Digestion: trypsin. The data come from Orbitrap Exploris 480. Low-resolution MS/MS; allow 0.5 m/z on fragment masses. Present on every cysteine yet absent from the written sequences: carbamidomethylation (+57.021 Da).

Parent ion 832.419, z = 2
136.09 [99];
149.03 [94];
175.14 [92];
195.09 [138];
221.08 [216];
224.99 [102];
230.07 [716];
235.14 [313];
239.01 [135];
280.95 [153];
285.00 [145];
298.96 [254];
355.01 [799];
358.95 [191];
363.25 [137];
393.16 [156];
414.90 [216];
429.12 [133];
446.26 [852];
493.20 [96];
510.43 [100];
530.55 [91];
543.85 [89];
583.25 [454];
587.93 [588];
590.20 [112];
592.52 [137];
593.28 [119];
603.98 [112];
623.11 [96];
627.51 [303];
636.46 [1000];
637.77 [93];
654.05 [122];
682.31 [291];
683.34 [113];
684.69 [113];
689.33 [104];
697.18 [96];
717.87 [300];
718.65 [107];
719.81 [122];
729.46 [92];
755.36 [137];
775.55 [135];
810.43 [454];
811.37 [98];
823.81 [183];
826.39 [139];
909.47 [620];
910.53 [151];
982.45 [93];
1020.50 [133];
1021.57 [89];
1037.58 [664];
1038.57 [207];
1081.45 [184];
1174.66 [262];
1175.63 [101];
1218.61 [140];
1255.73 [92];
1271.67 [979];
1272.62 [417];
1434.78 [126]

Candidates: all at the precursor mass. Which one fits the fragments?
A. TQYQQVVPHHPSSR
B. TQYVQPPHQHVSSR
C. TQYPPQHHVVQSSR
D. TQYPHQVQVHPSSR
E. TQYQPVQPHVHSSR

Answer D: TQYPHQVQVHPSSR.

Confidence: 0.99
Peak assignments: y1 175.14 | y4 446.26 | y5 583.25 | y6 682.31 | y7 810.43 | y8 909.47 | y9 1037.58 | y10 1174.66 | y10++ 587.93 | y11 1271.67 | y11++ 636.46 | y12 1434.78 | y12++ 717.87 | b2 230.07 | b3 393.16 | b6 755.36 | b8 982.45 | b9 1081.45 | b10 1218.61 | y4-NH3 429.12 | y9-NH3 1020.50 | y9-H2O++ 510.43 | a7 826.39 | y11-H2O++ or b5 627.51 | imm(Y) 136.09 | y6 M+1 683.34 | y7 M+1 811.37 | y8 M+1 910.53 | y9-NH3 M+1 1021.57 | y9 M+1 1038.57 | y10 M+1 1175.63 | y11 M+1 1272.62